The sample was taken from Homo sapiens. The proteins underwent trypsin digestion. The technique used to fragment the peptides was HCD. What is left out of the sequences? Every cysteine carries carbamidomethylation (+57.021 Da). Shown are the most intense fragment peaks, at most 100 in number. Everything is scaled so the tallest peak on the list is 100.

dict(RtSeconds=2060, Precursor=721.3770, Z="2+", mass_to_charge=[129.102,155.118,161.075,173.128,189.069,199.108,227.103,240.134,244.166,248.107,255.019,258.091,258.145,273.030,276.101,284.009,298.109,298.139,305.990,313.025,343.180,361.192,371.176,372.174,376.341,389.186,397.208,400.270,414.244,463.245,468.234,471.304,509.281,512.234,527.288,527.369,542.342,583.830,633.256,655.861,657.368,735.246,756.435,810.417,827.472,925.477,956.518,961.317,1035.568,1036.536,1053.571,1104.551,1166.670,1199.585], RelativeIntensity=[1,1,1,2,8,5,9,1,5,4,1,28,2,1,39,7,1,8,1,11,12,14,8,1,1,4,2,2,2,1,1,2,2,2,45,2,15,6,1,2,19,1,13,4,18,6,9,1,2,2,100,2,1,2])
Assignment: MGSLPEAVDAARPK (prob. 0.99)
PTMs: none
Mass error: -0.0 ppm
Share of listed intensity explained: 85%
From protein: Forkhead box protein N2 (FOXN2, P32314)
Matched peaks: 129.10 -> y1-18, 161.08 -> a2, 189.07 -> b2, 199.11 -> PE-28 internal, 227.10 -> PE internal, 240.13 -> GSL-18 internal, 244.17 -> y2, 248.11 -> a3, 258.09 -> b3-18, 258.15 -> GSL internal, 276.10 -> b3, 298.14 -> PEA internal, 361.19 -> a4, 371.18 -> b4-18, 389.19 -> b4, 397.21 -> PEAV internal, 400.27 -> y3, 414.24 -> y8^2, 471.30 -> y4, 512.23 -> PEAVD internal, 527.29 -> y10^2, 542.34 -> y5, 583.83 -> y11^2, 655.86 -> y13^2, 657.37 -> y6, 756.44 -> y7, 827.47 -> y8, 956.52 -> y9, 1035.57 -> y10-18, 1036.54 -> y10-17, 1053.57 -> y10